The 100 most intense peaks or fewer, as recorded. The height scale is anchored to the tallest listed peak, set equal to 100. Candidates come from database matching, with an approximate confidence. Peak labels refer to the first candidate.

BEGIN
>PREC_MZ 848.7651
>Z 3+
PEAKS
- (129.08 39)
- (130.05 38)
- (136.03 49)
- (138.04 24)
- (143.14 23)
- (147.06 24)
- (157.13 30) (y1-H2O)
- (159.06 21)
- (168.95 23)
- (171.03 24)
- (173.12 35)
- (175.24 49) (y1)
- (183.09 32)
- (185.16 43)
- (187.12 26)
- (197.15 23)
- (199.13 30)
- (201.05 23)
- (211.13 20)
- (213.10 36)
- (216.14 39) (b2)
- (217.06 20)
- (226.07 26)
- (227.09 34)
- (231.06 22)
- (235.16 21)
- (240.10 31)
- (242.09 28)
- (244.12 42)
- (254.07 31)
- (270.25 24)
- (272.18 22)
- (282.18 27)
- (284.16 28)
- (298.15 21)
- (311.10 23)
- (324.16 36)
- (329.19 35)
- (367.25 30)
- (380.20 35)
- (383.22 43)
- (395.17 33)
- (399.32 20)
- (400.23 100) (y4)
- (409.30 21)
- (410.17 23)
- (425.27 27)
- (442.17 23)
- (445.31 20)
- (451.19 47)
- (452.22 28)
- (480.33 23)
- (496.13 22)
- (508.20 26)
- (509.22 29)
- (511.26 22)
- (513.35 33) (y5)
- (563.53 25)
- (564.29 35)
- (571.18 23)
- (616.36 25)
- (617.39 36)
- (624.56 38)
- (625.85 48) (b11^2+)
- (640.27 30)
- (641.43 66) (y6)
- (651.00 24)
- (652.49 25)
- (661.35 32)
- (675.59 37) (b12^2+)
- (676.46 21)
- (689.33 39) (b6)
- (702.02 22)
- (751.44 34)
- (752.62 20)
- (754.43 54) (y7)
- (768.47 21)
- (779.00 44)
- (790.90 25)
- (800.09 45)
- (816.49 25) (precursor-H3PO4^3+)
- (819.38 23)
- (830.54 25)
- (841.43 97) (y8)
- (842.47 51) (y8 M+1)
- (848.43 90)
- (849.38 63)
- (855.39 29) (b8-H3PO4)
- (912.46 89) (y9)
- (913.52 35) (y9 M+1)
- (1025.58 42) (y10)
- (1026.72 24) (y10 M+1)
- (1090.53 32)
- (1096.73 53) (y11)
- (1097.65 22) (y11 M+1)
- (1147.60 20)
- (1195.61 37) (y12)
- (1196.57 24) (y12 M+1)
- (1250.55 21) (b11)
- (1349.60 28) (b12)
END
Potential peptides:
* NTETSRPS[Phospho]PEAVVALASLQLPAGR: 0.80
* NTET[Phospho]SRPSPEAVVALASLQLPAGR: 0.10
The site of the modification is ambiguous.

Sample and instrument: Derived from Mus musculus. The instrument used was Orbitrap Fusion Lumos. The fragment scans are low resolution (about ±0.5 m/z).